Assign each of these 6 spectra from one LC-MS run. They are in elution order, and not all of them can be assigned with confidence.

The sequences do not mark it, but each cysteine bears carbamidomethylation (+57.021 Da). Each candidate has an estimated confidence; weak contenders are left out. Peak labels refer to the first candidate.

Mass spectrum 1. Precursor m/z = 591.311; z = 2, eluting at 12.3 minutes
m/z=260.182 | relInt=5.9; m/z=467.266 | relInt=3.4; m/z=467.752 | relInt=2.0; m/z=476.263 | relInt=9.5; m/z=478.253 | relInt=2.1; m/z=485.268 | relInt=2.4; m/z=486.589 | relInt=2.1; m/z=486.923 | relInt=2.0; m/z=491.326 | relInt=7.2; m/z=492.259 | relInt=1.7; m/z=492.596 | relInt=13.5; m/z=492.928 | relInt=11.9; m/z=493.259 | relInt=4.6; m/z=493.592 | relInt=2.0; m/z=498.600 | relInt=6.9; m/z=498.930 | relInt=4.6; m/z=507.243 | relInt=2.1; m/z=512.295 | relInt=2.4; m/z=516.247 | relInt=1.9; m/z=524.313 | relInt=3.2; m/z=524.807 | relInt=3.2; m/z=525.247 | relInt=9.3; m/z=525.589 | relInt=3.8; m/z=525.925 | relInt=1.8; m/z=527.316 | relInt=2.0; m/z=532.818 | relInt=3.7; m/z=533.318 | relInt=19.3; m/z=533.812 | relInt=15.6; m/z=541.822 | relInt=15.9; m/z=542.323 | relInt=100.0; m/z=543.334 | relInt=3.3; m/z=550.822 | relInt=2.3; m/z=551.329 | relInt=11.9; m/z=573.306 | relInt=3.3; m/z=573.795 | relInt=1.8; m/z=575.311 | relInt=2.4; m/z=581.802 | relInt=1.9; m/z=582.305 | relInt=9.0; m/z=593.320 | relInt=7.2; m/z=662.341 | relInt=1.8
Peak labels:
260.182 b2
478.253 y5-H2O
491.326 b4-H3PO4
507.243 b9-H2O^2
516.247 b9^2
542.323 precursor-H3PO4^2
575.311 y6-H2O
582.305 precursor-H2O^2
593.320 y6
662.341 y7-H3PO4
Peptide: R[Label:13C(6)]PR[Label:13C(6)]S[Phospho]PGSNSK[Label:2H(4)]
Est. probability: 0.65
Measured neutral mass: 1180.607 Da

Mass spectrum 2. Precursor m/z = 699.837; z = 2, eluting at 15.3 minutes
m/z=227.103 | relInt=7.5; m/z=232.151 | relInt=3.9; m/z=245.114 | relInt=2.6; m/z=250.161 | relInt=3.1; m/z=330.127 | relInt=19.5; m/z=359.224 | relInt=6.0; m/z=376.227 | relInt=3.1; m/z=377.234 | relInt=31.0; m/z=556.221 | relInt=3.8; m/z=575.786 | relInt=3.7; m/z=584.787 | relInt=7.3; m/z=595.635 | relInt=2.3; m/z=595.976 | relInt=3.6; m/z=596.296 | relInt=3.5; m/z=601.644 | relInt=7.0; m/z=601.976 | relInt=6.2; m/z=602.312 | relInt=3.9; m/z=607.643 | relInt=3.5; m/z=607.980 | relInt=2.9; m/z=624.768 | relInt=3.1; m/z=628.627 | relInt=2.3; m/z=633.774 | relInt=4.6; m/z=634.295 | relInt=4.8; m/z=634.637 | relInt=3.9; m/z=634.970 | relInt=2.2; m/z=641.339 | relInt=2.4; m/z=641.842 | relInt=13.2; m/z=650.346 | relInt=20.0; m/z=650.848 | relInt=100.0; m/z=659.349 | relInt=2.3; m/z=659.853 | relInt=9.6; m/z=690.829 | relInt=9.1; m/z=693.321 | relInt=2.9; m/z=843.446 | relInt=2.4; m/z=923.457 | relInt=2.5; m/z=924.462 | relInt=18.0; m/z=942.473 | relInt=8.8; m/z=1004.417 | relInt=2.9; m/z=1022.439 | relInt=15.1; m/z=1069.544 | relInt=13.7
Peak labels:
227.103 internal PE
232.151 b2-H3PO4
330.127 b2
359.224 y3-H2O
377.234 y3
556.221 b4
575.786 b10-H3PO4^2
624.768 b10^2
650.848 precursor-H3PO4^2
690.829 precursor-H2O^2
693.321 internal PESCSK[Label:2H(4)]
843.446 y7
924.462 b8-H3PO4
1022.439 b8
1069.544 y9
Peptide: R[Label:13C(6)]S[Phospho]PESCSK[Label:2H(4)]PEK[Label:2H(4)]
Est. probability: 0.45
Measured neutral mass: 1397.659 Da

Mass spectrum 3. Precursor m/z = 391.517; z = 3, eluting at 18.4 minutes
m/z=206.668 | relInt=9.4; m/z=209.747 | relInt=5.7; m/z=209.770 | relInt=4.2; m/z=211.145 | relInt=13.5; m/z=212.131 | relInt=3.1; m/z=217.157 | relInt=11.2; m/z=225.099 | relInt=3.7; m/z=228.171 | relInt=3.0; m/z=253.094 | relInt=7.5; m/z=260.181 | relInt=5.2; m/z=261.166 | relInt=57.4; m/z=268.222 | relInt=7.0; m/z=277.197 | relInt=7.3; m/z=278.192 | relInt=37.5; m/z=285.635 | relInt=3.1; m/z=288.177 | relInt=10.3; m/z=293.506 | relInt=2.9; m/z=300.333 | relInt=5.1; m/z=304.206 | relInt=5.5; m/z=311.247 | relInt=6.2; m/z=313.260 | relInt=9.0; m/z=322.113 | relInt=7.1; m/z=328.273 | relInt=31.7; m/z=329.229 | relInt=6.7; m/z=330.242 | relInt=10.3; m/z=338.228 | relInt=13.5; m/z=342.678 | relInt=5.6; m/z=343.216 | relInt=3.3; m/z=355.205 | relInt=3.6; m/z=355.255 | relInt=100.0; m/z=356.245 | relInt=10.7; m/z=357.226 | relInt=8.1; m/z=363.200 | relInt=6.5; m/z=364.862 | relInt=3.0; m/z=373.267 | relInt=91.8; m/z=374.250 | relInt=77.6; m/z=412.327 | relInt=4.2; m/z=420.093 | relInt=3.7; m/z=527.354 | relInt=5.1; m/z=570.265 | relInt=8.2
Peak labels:
206.668 y3^2
225.099 a2
253.094 b2
313.260 y2
322.113 b3-H3PO4
412.327 y3
420.093 b3
527.354 y4
Peptide: HDS[Phospho]PEDVK[Label:2H(4)]R[Label:13C(6)]
Est. probability: 0.35
Measured neutral mass: 1171.529 Da

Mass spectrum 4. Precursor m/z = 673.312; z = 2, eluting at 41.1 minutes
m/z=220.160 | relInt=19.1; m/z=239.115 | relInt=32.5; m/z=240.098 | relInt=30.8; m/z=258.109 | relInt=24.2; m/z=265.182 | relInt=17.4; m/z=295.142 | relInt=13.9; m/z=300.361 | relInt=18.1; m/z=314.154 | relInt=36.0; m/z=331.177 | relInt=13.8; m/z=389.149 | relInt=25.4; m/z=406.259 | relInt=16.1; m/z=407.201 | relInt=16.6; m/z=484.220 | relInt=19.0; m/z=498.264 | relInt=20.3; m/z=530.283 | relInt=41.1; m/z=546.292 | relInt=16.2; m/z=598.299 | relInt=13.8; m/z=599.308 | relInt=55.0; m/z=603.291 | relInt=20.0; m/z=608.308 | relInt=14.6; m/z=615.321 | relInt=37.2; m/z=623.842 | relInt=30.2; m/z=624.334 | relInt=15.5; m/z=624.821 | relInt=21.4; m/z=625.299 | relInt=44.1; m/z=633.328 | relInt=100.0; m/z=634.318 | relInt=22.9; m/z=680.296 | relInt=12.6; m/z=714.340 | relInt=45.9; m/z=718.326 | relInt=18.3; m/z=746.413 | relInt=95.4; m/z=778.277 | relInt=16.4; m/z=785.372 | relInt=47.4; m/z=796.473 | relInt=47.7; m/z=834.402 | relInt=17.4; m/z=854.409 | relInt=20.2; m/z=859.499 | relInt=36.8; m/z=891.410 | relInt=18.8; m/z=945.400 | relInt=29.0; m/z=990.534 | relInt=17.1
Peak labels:
258.109 b3-H3PO4
265.182 y2
389.149 b4-H3PO4
530.283 y10-H3PO4^2
546.292 y5
615.321 b6-H3PO4
633.328 y6
746.413 y7
859.499 y8
990.534 y9
Peptide: STS[Phospho]MLISSGHNK[Label:2H(4)]
Est. probability: 0.90
Modifications: phosphorylation on S3 and a SILAC label on K12
Protein: DmX-like protein 1 (DMXL1, Q9Y485)
Organism: Homo sapiens
Measured neutral mass: 1344.609 Da

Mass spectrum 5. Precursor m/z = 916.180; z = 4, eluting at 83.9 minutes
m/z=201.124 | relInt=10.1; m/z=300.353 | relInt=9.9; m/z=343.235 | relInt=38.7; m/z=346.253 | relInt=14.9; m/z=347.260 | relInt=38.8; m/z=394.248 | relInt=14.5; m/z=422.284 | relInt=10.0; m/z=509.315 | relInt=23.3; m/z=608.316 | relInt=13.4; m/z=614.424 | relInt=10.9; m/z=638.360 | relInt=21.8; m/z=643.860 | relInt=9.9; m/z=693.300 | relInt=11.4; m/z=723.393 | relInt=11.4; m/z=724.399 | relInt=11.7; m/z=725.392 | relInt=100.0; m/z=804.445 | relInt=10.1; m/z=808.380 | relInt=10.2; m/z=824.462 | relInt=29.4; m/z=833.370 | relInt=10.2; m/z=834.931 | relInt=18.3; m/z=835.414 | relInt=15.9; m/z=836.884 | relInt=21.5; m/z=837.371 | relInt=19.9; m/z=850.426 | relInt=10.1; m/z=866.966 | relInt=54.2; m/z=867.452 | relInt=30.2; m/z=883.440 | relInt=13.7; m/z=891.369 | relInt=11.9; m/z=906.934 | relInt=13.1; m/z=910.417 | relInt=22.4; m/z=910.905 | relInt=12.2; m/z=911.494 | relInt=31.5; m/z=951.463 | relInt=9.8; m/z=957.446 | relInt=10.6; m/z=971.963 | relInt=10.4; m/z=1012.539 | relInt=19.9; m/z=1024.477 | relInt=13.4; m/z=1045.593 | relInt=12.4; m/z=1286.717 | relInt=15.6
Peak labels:
422.284 y3
509.315 y4
608.316 b5
638.360 y5
725.392 y6
804.445 b7
824.462 y7
911.494 y8
1012.539 y9
1045.593 b9
Peptide: TQQLHPVLQK[Label:2H(4)]PS[Phospho]VFGNDSDDDDETSVSESLQR[Label:13C(6)]
Est. probability: 0.60
Next best: TQQLHPVLQK[Label:2H(4)]PSVFGNDS[Phospho]DDDDETSVSESLQR[Label:13C(6)] (0.30)
Positional isomers that this scan does not fully resolve.
Protein: Nuclear speckle splicing regulatory protein 1 (NSRP1, Q9H0G5)
Organism: Homo sapiens
Measured neutral mass: 3660.691 Da

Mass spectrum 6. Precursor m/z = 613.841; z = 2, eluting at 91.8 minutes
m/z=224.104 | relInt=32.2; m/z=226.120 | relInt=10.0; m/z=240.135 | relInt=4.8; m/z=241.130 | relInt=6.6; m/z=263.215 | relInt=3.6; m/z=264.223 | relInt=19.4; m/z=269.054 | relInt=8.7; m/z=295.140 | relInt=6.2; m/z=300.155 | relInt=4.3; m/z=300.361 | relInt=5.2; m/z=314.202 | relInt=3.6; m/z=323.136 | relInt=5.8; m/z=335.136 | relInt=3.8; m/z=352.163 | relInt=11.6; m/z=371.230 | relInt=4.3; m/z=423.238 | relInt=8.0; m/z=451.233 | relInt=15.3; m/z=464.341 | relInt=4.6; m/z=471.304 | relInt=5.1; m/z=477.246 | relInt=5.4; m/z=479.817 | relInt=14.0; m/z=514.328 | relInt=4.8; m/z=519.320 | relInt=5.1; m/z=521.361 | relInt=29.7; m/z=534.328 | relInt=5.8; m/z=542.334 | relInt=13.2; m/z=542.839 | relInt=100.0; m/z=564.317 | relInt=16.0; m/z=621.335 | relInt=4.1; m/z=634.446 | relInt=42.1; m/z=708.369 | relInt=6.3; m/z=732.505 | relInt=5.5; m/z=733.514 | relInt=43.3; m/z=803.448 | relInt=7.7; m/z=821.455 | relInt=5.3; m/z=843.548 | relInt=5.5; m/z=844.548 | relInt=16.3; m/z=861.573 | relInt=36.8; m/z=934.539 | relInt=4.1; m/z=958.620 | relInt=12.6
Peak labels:
226.120 internal PQ
264.223 y2
269.054 b2
371.230 internal LGSI
464.341 y4
471.304 y9-NH3^2
479.817 y9^2
514.328 y10-H3PO4^2
521.361 y5
634.446 y6
733.514 y7
844.548 y8-NH3
861.573 y8
958.620 y9
Peptide: TS[Phospho]PQVLGSILK[Label:2H(4)]
Est. probability: 0.95
Modifications: phosphorylation on S2 and a SILAC label on K11
Protein: FMR1-interacting protein NUFIP2 (NUFIP2, Q7Z417)
Organism: Homo sapiens
Measured neutral mass: 1225.667 Da

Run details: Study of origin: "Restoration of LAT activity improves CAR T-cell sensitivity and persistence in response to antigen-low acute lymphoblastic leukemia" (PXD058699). This sample is of Homo sapiens origin. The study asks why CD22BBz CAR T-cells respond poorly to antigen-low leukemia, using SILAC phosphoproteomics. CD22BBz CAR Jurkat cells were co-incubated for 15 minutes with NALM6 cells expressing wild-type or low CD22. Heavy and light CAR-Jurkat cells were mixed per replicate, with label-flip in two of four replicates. Sample conditions: strain: Jurkat (CD22BBz CAR clone) co-incubated with NALM6; material: cells; time: 15 min co-incubation; extract: phosphopeptides (TiO2 and Fe-NTA enrichment); fraction: high pH fraction 11. Proteins were digested with trypsin. MS instrument: Q Exactive HF-X | fragmentation: HCD.